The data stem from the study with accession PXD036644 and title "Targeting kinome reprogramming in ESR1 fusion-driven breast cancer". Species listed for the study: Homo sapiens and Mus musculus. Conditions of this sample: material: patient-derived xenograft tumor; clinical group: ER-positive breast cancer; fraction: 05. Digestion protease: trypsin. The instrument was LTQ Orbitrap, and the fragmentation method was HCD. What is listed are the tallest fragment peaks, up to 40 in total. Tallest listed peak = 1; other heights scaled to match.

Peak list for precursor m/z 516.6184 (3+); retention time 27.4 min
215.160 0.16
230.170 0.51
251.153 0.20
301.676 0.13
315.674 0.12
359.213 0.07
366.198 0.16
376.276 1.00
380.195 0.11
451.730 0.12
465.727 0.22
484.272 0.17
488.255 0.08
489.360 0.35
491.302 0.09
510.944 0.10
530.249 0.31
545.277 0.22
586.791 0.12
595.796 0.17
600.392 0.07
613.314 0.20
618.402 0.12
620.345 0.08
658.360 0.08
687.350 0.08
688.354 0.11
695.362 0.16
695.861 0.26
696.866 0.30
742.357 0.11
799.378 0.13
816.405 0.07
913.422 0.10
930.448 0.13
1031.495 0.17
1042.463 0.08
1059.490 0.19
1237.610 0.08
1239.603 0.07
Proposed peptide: (tmt)-RDEEGNEIK(tmt), probability 99%
Chemical formula: C59[13C]8H112N16[15N]2O23
Calculated monoisotopic mass: 1546.8357 Da
Explained intensity: 65%
Backbone bonds with an ion: 7 of 8
Precursor neutral mass: 1546.833 Da
Order taken from the database: R1-D2
Interpreted peaks: {"230.170": "cleaved tag", "251.153": "b2^2+", "315.674": "b3^2+", "376.276": "y1", "380.195": "b4^2+", "465.727": "b6^2+", "484.272": "b2-NH3", "489.360": "y2", "510.944": "p-NH3^3+", "530.249": "b7^2+", "586.791": "b8^2+", "600.392": "y3-H2O", "613.314": "b3-NH3", "618.402": "y3", "742.357": "b4-NH3", "799.378": "b5-NH3", "816.405": "b5", "913.422": "b6-NH3", "930.448": "b6", "1031.495": "a7", "1042.463": "b7-NH3", "1059.490": "b7"}